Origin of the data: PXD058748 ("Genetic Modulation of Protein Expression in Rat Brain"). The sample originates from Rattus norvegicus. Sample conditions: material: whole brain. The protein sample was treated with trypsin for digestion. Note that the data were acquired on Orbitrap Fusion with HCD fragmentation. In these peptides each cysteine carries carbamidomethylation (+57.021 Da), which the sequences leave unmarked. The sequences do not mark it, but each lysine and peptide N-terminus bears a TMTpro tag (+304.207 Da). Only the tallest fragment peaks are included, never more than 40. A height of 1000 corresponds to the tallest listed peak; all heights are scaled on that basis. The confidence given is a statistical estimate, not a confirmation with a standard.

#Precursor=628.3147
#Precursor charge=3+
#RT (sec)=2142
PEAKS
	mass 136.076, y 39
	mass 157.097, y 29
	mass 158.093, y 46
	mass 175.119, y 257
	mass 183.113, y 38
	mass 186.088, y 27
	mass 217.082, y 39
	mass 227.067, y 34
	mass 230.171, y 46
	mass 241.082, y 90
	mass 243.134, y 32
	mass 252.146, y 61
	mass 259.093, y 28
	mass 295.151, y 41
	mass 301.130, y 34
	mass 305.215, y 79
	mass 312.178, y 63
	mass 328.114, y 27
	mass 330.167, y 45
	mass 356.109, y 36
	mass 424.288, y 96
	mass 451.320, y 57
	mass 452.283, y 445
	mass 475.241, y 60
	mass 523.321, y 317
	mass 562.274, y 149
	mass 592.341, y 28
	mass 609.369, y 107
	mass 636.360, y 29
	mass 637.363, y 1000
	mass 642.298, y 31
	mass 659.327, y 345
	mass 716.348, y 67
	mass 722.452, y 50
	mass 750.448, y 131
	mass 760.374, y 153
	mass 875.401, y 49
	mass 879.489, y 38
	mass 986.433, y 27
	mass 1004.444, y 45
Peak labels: 175.119: y1 | 312.178: y2 | 475.241: y3 | 562.274: y4 | 659.327: y5 | 330.167: y5²⁺ | 760.374: y6 | 875.401: y7 | 1004.444: y8 | 452.283: b1 | 523.321: b2 | 637.363: b3 | 750.448: b4 | 879.489: b5 | 158.093: y1-NH3 | 295.151: y2-NH3 | 642.298: y5-NH3 | 986.433: y8-H2O | 424.288: a1 | 609.369: a3 | 722.452: a4 | 186.088: int AN | 217.082: int DT | 241.082: int EE-H2O | 243.134: int IE | 259.093: int EE | 301.130: int YH | 136.076: imm. Y | 305.215: intact tag
Shortlist: {"FANIEEDTPSYHR": "confident, 99%"}
Mods: only the fixed ones | Calculated monoisotopic mass: 1881.9182 Da | Matched intensity: 89% | Cleavages seen: 12 of 12 | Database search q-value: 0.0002 | Neutral mass: 1881.922 Da | Residues whose order the peaks leave open: none